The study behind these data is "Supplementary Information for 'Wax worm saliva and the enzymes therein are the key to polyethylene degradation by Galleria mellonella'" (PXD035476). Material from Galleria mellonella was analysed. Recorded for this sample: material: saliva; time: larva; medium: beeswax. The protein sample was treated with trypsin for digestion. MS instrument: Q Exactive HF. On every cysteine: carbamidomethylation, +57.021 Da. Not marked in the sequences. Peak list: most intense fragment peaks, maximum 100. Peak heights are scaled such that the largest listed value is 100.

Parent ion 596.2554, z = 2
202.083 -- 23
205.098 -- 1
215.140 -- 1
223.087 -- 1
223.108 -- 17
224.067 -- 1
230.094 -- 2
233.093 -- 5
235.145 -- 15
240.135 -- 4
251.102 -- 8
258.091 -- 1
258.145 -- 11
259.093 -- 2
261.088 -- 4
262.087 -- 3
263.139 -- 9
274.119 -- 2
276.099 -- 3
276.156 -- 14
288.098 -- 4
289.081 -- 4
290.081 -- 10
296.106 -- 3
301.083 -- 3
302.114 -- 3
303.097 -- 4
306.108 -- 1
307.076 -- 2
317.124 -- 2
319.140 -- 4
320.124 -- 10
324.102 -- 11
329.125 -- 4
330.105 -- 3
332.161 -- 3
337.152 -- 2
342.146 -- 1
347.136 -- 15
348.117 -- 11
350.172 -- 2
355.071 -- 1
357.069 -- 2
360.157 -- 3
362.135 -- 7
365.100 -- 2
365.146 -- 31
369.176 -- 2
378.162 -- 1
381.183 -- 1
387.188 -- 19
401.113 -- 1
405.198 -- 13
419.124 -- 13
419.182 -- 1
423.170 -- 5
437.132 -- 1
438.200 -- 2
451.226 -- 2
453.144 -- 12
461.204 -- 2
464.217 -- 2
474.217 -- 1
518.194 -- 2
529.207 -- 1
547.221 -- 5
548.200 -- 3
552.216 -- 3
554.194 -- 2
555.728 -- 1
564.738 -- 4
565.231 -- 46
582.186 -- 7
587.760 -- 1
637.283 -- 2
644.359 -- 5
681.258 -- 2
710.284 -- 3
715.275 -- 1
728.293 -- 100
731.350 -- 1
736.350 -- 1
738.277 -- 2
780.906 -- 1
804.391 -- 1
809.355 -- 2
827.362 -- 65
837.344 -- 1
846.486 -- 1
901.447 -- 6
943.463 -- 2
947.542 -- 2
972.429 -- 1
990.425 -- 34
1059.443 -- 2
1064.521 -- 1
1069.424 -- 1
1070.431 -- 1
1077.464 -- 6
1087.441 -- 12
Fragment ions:
276.16,y_2 +EK
405.20,y_3 +E
565.23,y_4 +C
728.29,y_5 +Y
827.36,y_6 +V
990.43,y_7 +Y
1077.46,y_8 +S
202.08,b_2 +NS
365.15,b_3 +Y
464.22,b_4 +V
258.15,y_2-H2O
387.19,y_3-H2O
547.22,y_4-H2O
548.20,y_4-NH3
710.28,y_5-H2O
809.36,y_6-H2O
1059.44,y_8-H2O
347.14,b_3-H2O
348.12,b_3-NH3
337.15,a_3
223.11,SY-CO internal
233.09,SY-H2O internal
235.15,YV-CO internal
251.10,SY internal
259.09,EE internal
262.09,CE-CO internal
263.14,YV internal
290.08,CE internal
296.11,YC-CO internal
324.10,YC internal
332.16,SYV-H2O internal
350.17,SYV internal
401.11,CEE-H2O internal
419.12,CEE internal
423.17,VYC internal
453.14,YCE internal
552.22,VYCE internal
582.19,YCEE internal
Shortlist:
1) NSYVYCEEK (confident)
PTMs: only the fixed ones
Formula: C51H74N12O19S
Calculated monoisotopic mass: 1190.4914 Da
Precursor error: +4.1 ppm
Stretches of unproven order: E8-K9